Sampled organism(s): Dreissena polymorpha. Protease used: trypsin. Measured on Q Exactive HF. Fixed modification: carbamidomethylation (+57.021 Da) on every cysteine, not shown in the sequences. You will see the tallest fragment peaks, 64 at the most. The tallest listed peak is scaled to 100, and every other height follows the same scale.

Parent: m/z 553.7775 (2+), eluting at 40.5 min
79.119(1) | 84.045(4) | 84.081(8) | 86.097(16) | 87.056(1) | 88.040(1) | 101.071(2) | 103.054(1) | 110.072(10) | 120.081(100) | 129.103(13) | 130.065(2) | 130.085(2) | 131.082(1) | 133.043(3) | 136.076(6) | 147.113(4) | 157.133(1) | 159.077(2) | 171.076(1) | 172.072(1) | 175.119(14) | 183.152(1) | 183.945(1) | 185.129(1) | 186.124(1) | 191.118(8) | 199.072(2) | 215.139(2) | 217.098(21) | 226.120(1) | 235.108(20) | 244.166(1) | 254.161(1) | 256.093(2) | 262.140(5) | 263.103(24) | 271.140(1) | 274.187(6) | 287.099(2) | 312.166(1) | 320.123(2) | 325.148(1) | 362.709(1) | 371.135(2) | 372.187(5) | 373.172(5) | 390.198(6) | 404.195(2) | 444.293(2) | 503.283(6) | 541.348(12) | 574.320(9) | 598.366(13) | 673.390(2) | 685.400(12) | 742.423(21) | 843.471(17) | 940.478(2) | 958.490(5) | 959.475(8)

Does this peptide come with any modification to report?
No, there is none to report.

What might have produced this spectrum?
FDGNVALQDK
Assignment confidence: secure, 99%
Other candidates: -

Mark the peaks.
immonium Q-NH3 84.05 | immonium K-NH3 84.08 | immonium L/I 86.10 | immonium N 87.06 | immonium D 88.04 | immonium Q 101.07 | immonium F 120.08 | y1-H2O+ 129.10 | y1-NH3+ 130.09 | y1+ 147.11 | AL-CO internal 157.13 | GN internal 172.07 | AL internal 185.13 | a2+ 235.11 | y2+ 262.14 | b2+ 263.10 | GNV internal 271.14 | DGN internal 287.10 | b3+ 320.12 | y3-H2O+ 372.19 | y3-NH3+ 373.17 | y3+ 390.20 | y4+ 503.28 | y5+ 574.32 | y6+ 673.39 | y9+ 959.48

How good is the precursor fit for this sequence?
The error is +0.1 ppm, given a calculated m/z of 553.7775.

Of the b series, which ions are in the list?
b2 and b3.

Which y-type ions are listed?
y1, y2, y3, y4, y5, y6 and y9.

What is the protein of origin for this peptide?
Alpha-macroglobulin-like TED domain-containing protein (DPMN_108718, A0A9D4K911), residues 50 to 59.